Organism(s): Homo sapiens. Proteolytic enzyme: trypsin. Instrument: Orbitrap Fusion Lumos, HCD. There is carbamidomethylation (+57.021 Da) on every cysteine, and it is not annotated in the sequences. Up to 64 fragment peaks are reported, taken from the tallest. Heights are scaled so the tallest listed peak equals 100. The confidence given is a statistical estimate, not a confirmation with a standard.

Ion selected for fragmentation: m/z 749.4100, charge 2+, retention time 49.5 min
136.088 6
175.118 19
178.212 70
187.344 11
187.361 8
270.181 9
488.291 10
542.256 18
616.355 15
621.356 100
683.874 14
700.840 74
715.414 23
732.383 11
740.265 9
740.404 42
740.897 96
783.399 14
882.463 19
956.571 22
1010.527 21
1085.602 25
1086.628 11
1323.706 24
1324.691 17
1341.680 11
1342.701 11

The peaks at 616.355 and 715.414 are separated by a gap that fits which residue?
The interval measures 99.059 and matches valine (V), residue mass 99.068.

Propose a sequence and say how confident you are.
[Acetyl]-VDREQLVQK[GG]AR [near certain, 99%]

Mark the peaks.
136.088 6 unknown
175.118 19 y1
178.212 70 unknown
187.344 11 unknown
187.361 8 unknown
270.181 9 unknown
488.291 10 y3
542.256 18 b4
616.355 15 y4
621.356 100 y9++
683.874 14 unknown
700.840 74 unknown
715.414 23 y5
732.383 11 unknown
740.265 9 unknown
740.404 42 precursor-H2O++
740.897 96 precursor-NH3++
783.399 14 b6
882.463 19 b7
956.571 22 y7
1010.527 21 b8
1085.602 25 y8
1086.628 11 unknown
1323.706 24 b10
1324.691 17 unknown
1341.680 11 unknown
1342.701 11 unknown

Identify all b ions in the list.
b4, b6, b7, b8 and b10.

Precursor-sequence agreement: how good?
The deviation from the calculated m/z of 749.4102 is -0.3 ppm.

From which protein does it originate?
14-3-3 protein gamma (YWHAG, P61981), residues 2 to 12.

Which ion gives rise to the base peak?
m/z 621.356 represents y9++, namely the last 9 residues (REQLVQKAR), charge 2+.